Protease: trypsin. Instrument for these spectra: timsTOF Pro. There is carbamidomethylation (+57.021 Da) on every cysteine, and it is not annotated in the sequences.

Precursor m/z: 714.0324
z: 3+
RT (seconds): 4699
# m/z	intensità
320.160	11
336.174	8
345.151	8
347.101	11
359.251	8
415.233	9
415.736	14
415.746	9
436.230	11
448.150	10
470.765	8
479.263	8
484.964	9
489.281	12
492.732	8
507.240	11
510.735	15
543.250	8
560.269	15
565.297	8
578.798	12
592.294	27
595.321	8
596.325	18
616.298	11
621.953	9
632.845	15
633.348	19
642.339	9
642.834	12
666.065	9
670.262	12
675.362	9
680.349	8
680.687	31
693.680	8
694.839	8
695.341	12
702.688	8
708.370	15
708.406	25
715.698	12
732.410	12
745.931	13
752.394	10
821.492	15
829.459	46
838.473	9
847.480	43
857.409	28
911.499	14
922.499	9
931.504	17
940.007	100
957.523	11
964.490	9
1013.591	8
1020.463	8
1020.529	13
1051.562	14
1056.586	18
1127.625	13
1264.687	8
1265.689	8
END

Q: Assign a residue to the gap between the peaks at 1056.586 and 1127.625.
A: The gap amounts to 71.039; the matching residue is alanine (A) at residue mass 71.037.

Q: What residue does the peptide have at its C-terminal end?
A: The residue is arginine (R).

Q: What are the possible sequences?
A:
1. TCGETTLLHAVQPMLELAR [0.99]

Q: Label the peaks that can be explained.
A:
mz,ion
347.101,internal-CGE
415.233,y7++
436.230,internal-HAVQ
448.150,b4+
479.263,y8++
507.240,b9++
592.294,b11++
632.845,y11++
633.348,y11++ isotope
680.349,y18+++
732.410,y6+
745.931,y13++
829.459,y7+
838.473,y15-NH3++
911.499,y16++
931.504,y17-NH3++
940.007,y17++
957.523,y8+
1056.586,y9+
1127.625,y10+
1264.687,y11+
1265.689,y11+ isotope